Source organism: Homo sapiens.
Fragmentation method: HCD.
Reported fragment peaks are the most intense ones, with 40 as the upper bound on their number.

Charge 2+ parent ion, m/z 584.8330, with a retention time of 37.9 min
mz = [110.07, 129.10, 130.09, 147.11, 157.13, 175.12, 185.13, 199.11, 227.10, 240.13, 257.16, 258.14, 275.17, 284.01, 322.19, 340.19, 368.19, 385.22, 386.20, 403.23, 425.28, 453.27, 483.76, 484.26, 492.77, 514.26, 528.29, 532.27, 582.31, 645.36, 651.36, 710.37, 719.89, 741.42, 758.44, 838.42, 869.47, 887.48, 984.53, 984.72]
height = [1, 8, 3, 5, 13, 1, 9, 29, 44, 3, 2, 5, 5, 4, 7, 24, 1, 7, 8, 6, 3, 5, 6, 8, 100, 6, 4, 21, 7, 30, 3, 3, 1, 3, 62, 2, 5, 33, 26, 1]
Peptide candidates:
1) LAPELLEQQK: 0.99
Chemical formula: C52H89N13O17
Calculated mass: 1167.6499 Da
Precursor mass error: +1.3 ppm
Matched intensity: 94%
Source protein: Inhibitor of nuclear factor kappa-B kinase subunit beta (IKBKB, O14920)
Organism: Homo sapiens
Measured neutral mass: 1167.651 Da
Order taken from the database: none
Peak labels: 492.77 = y8²⁺ | 758.44 = y6 | 227.10 = PE internal | 887.48 = y7 | 645.36 = y5 | 199.11 = PE-CO internal | 984.53 = y8 | 340.19 = PEL internal | 532.27 = y4 | 157.13 = a2 | 185.13 = b2 | 386.20 = y3-NH3 | 484.26 = y8-NH3²⁺ | 129.10 = y1-H2O | 385.22 = y3-H2O | 582.31 = PELLE internal | 403.23 = y3 | 514.26 = y4-H2O | 483.76 = y8-H2O²⁺ | 869.47 = y7-H2O | 147.11 = y1 | 275.17 = y2 | 453.27 = PELL internal | 258.14 = y2-NH3 | 528.29 = y9²⁺ | 741.42 = y6-NH3 | 710.37 = PELLEQ internal | 130.09 = y1-NH3 | 257.16 = y2-H2O